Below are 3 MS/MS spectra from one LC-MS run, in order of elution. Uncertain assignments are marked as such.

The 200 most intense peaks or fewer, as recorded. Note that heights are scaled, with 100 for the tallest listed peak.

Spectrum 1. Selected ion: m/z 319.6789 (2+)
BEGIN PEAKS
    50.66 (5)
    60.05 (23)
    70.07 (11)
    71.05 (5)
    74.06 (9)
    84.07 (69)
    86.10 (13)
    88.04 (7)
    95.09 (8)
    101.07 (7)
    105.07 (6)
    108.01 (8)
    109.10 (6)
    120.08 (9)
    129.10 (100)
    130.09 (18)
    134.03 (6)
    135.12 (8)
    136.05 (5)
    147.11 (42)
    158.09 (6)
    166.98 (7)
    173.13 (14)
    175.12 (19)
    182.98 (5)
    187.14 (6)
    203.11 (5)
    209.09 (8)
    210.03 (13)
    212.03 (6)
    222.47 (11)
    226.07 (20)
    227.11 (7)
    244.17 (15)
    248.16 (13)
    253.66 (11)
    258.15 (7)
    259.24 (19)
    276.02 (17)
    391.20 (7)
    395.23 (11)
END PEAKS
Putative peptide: unknown

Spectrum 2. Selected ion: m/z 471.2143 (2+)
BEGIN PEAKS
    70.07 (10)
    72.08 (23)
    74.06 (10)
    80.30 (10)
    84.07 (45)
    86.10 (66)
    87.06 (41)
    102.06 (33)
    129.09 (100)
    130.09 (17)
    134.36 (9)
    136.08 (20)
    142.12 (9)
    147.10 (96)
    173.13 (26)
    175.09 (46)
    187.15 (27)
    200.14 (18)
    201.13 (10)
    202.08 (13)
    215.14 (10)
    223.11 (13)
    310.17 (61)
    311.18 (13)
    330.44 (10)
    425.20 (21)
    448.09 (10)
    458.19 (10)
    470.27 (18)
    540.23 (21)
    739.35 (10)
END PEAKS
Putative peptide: SSNIDDYK
Confidence: probable, 90%
Other possibilities: none
Precursor mass error: +0.3 ppm; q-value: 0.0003; Order not shown by the fragments: S1-I4, Y7-K8
Peak identities:
mz,ion
86.10,Imm-L/I
87.06,Imm-N
130.09,y1-NH3
136.08,Imm-Y
310.17,y2
311.18,y2 iso1
425.20,y3
458.19,internal-NIDD
540.23,y4

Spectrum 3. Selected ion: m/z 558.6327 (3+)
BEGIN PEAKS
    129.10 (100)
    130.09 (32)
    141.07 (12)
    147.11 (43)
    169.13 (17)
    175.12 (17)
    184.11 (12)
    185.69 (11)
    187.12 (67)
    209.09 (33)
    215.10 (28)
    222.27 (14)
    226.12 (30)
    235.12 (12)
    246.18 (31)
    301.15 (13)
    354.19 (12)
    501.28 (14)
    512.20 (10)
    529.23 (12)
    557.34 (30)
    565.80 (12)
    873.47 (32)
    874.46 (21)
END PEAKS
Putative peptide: no reliable match

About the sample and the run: Species listed for the study: Streptococcus pneumoniae TIGR4 and Streptococcus pneumoniae D39. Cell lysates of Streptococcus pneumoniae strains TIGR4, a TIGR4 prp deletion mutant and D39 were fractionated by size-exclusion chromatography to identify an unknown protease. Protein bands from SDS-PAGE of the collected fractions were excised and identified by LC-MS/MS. Recorded for this sample: strain: TIGR4; genotype: wild type; material: cell lysate; extract: size-exclusion fractions 4-5, >10 kDa, SDS-PAGE band. The proteins had been digested by trypsin. Spectra from Q Exactive HF.